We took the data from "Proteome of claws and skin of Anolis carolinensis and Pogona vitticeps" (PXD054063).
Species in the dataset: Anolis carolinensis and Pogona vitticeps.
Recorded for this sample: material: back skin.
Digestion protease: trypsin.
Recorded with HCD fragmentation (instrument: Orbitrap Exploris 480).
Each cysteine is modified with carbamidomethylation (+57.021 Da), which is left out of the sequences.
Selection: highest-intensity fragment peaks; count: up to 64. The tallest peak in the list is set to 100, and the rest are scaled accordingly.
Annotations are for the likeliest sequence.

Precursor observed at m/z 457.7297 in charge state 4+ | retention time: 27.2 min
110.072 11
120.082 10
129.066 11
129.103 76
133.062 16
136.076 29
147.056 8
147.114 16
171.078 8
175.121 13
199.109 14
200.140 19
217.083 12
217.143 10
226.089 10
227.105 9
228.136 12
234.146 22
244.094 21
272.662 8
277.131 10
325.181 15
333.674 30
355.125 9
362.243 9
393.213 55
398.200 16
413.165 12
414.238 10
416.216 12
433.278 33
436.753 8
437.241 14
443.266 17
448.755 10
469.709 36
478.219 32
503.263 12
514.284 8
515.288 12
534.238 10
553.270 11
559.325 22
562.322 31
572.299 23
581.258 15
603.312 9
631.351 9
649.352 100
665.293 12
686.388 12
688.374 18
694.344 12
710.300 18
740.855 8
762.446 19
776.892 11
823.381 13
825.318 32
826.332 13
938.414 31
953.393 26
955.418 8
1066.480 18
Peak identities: 147.114 is y1 +K; 234.146 is y2 +S; 362.243 is y3 +K; 433.278 is y4 +A; 217.143 is y4++; 562.322 is y5 +E; 649.352 is y6 +S; 325.181 is y6++; 762.446 is y7 +L; 503.263 is y9++ +DQ; 694.344 is b5; 823.381 is b6 +E; 938.414 is b7 +D; 469.709 is b7++; 1066.480 is b8 +Q; 129.103 is y1-H2O; 272.662 is y5-H2O++; 631.351 is y6-H2O; 436.753 is y8-H2O++; 437.241 is y8-NH3++; 416.216 is int(SEAK); 581.258 is int(CRTY); 136.076 is imm. Y
Proposed peptides:
- LCRTYEDQLSEAKSK	firm
Elemental formula: C76H126N22O28S | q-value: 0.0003 | From protein: Myosin heavy chain 7B (myh7b, G1KH46) | Protein positions: 1258-1272 | Taxon: Anolis carolinensis | Measured neutral mass: 1826.890 Da | Order taken from the database: L1-Y5